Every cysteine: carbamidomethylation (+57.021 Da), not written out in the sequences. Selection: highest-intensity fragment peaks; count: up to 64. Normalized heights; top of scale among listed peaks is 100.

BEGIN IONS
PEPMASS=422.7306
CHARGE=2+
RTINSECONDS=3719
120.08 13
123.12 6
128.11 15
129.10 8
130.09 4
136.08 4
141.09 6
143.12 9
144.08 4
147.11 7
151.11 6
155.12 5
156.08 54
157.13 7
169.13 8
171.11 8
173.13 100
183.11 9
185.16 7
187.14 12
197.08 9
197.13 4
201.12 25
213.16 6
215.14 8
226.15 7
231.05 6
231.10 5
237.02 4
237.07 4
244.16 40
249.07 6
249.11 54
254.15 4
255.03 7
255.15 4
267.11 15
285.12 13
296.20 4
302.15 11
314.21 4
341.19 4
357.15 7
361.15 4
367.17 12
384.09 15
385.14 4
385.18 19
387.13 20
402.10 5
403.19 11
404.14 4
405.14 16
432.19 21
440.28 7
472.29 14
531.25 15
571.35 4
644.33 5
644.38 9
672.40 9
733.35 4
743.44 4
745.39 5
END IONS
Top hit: VTLVFEH
Match probability: 99%
Modified residues: none; Elemental formula: C40H61N9O11; Matched intensity: 38%; Bond coverage: 6 of 6; Protein match: Cyclin-dependent kinase 4 (CDK4, P11802); Position in protein: 89-95; Measured neutral mass: 843.447 Da
Peak identities:
- 173.13: a2
- 156.08: y1
- 201.12: b2
- 432.19: y3
- 267.11: y2-H2O
- 531.25: y4
- 120.08: imm. F
- 285.12: y2
- 183.11: b2-H2O
- 745.39: y6
- 644.33: y5
- 314.21: b3
- 296.20: b3-H2O

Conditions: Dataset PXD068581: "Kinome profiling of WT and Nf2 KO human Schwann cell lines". The sample was sourced from Homo sapiens. Kinome profiling of an immortalized human Schwann cell line (02.3 2lambda) comparing a control line with three NF2 knockout clones generated by CRISPR-Cas9, to find kinases altered by NF2 loss in schwannoma models. Kinases were enriched by multiplexed inhibitor beads and measured by LC-MS/MS. Conditions of this sample: strain: hTERT ipn02.3 2lambda Schwann cell line; material: cultured Schwann cells; genotype: NF2 knockout; clone: NF2 knockout clone 3; medium: DMEM with 10% fetal bovine serum; extract: multiplexed kinase inhibitor bead (MIB) enrichment. Proteolysis: trypsin. The instrument in this experiment was Q Exactive HF; ions were fragmented by HCD.